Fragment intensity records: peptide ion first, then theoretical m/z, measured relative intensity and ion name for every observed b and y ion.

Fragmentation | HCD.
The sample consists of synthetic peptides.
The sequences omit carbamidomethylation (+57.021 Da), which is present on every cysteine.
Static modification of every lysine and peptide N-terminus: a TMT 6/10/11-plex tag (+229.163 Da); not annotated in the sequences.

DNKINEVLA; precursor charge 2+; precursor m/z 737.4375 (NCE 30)
203.139:30 = y2
345.197:90 = b1
459.240:10 = b2
465.295:80 = b4++
508.321:20 = y7++
522.316:140 = b5++
586.837:1000 = b6++
636.372:890 = b7++
692.914:460 = b8++
1129.678:20 = y8
1172.668:10 = b6

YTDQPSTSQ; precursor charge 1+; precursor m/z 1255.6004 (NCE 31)
147.076:10 = y1
234.108:10 = y2
335.156:10 = y3
393.234:140 = b1
494.281:80 = b2
519.241:130 = y5
609.308:1000 = b3
647.299:20 = y6
737.367:680 = b4
834.419:50 = b5
921.452:140 = b6
1022.499:120 = b7
1109.531:100 = b8

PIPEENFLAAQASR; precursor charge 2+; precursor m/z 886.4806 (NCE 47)
175.119:600 = y1
262.151:140 = y2
327.223:260 = b1
333.188:160 = y3
440.307:1000 = b2
461.247:110 = y4
532.284:110 = y5
603.321:120 = y6
666.402:150 = b4
716.405:50 = y7
795.445:170 = b5
863.473:40 = y8
909.488:320 = b6
977.516:70 = y9
1056.556:70 = b7
1106.559:50 = y10
1169.640:20 = b8
1235.601:20 = y11
1332.654:80 = y12

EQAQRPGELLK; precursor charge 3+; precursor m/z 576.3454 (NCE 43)
359.213:660 = b1
376.276:1000 = y1
421.738:270 = b5++
443.284:60 = y6++
487.271:890 = b2
489.360:760 = y2
498.775:60 = b7++
521.335:50 = y7++
558.308:750 = b3
563.296:320 = b8++
602.444:400 = y3
619.838:130 = b9++
620.882:70 = y9++
676.380:150 = b10++
684.912:210 = y10++
686.367:510 = b4
731.486:130 = y4
788.508:330 = y5
885.561:830 = y6

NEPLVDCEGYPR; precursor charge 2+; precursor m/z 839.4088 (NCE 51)
175.119:579 = y1
272.172:389 = y2
344.213:1000 = b1
435.235:42 = y3
473.256:758 = b2
492.257:274 = y4
570.308:421 = b3
603.285:11 = y10++
621.299:21 = y5
683.393:368 = b4
781.330:158 = y6
782.461:53 = b5
897.488:95 = b6

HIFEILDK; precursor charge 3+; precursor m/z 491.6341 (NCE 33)
240.660:40 = b2++
302.697:30 = y3++
314.194:150 = b3++
367.229:300 = b1
376.276:460 = y1
378.716:730 = b4++
435.258:90 = b5++
480.313:380 = b2
491.303:1000 = y2
604.387:550 = y3
627.382:120 = b3
717.471:110 = y4
756.424:500 = b4
846.513:40 = y5
869.508:110 = b5

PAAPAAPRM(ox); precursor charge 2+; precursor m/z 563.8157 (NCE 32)
166.053:70 = y1
327.223:20 = b1
398.260:320 = b2
419.207:40 = y3
469.297:710 = b3
481.293:510 = b8++
637.387:320 = b5
658.334:440 = y6
708.424:1000 = b6
729.371:140 = y7
800.408:80 = y8
805.477:20 = b7